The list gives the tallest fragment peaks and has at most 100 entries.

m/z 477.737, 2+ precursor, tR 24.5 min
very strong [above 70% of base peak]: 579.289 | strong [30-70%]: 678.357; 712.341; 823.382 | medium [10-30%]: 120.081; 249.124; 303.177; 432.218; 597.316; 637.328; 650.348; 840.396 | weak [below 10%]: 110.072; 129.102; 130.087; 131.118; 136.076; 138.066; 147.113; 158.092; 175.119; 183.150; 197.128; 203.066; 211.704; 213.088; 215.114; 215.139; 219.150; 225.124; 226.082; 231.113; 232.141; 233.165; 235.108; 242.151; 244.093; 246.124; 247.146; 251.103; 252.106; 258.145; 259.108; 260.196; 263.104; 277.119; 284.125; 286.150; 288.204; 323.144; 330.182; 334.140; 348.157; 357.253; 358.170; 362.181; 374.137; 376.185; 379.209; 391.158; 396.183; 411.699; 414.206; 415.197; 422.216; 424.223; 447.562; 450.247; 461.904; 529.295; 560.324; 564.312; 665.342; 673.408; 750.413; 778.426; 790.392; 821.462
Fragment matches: 175.119 [y1] | 232.141 [y2] | 303.177 [y3] | 432.218 [y4] | 579.289 [y5] | 678.357 [y6] | 277.119 [b2] | 376.185 [b3] | 158.092 [y1-17] | 215.114 [y2-17] | 286.150 [y3-17] | 414.206 [y4-18] | 415.197 [y4-17] | 259.108 [b2-18] | 358.170 [b3-18] | 249.124 [a2] | 219.150 [int FV-28] | 247.146 [int FV] | 348.157 [int FEA] | 120.081 [imm F]
Hits:
* EFVFEAGR | firm, 99%
Chemical formula: C44H63N11O13
Monoisotopic mass: 953.4607 Da
Backbone bonds with an ion: 6 of 7
Source protein: amidophosphoribosyltransferase (PPAR00522_LOCUS5685, A0A7S0UV96)
Position in protein: 248-255
Neutral mass: 953.459 Da
Order not shown by the fragments: E1-F2

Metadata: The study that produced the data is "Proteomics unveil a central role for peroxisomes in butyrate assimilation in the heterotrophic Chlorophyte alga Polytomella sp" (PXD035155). Sampled organism(s): Polytomella sp. SAG 198.80. Sample details: strain: SAG 198.80; material: cells; medium: HBP medium with butyrate (1 gC/L); time: exponential growth phase. Enzyme used for proteolysis: trypsin. Instrument of acquisition: Q Exactive HF.